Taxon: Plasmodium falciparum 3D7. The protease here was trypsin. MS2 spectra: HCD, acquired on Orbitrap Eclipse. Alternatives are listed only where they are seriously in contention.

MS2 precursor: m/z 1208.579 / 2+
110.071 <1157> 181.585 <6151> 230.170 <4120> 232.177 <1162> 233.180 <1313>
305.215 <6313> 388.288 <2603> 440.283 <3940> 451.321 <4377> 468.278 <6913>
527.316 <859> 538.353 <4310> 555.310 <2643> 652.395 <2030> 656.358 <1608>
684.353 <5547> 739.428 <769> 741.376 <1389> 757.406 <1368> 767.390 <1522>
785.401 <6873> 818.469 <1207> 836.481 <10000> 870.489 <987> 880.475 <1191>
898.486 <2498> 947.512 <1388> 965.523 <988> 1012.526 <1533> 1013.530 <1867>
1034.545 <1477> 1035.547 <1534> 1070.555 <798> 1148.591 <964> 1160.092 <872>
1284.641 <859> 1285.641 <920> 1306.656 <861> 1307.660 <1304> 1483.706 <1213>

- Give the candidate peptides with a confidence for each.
  (+304.21)-YSETINGTNS(+79.97)EPSNSK(+304.21), probability 99%

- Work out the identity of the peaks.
  836.48 (y5), 468.28 (b1), 785.40 (b4), 305.22 (intact tag), 684.35 (b3), 451.32 (y1), 538.35 (y2), 440.28 (a1), 555.31 (b2), 898.49 (b5), 652.40 (y3), 1013.53 (b6 iso1), 656.36 (a3), 1035.55 (y7-H3PO4 iso1), 1012.53 (b6), 767.39 (b4-H2O), 1034.55 (y7-H3PO4), 947.51 (y6-H2O), 757.41 (a4), 1307.66 (y10-H3PO4 iso1), 818.47 (y5-H2O), 880.48 (b5-H2O), 965.52 (y6), 870.49 (a5), 1148.59 (y8-H3PO4), 1285.64 (b9 iso1), 1306.66 (y10-H3PO4), 1284.64 (b9), 527.32 (a2), 739.43 (y4)

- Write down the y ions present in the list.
  y1, y2, y3, y4, y5 and y6.

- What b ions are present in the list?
  b1, b2, b3, b4, b5, b6 and b9.